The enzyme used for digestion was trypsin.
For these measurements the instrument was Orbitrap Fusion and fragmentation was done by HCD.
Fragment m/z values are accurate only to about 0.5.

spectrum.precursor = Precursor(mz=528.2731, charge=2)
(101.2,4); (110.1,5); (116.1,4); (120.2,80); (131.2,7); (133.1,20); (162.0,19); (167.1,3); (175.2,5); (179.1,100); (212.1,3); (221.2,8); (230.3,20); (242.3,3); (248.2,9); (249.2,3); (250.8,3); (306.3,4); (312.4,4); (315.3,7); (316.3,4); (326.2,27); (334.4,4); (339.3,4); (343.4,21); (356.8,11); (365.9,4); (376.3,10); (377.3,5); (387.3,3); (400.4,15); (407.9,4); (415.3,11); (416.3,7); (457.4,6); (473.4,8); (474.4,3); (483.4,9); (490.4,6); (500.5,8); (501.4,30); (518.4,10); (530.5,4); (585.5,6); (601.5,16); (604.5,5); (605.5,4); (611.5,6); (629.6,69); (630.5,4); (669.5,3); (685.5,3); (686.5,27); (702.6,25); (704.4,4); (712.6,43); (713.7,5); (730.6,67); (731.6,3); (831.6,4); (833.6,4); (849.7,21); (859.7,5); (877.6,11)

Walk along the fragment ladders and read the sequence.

The neutral mass is 1054.532 Da for the 2+ precursor at m/z 528.2731.

b ions read from the N-terminal end; the starting point is a proton (1.007):
b1 343.4: +342.4 = L/I with the terminal +229.16
b2 400.4: +57.0 = G
b3 501.4: +101.0 = T
b4 629.6: +128.2 = Q
b5 730.6: +101.0 = T
b6 877.6: +147.0 = F
Gap from the last b ion to MH+ - H2O: 159.9 = C(+57.02)

For the matched peptide, (+229.16)-LGTQTFC(+57.02), the calculated mass is 1054.532 Da. These steps cannot tell L from I.

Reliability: 99%
Fragment assignments:
179.1,y1
326.2,y2
343.4,b1
400.4,b2
501.4,b3
629.6,b4
730.6,b5
877.6,b6
483.4,b3-H2O
611.5,b4-H2O
712.6,b5-H2O
859.7,b6-H2O
315.3,a1
473.4,a3
601.5,a4
702.6,a5
120.2,imm. F
630.5,b4 isotope
713.7,b5-H2O isotope
731.6,b5 isotope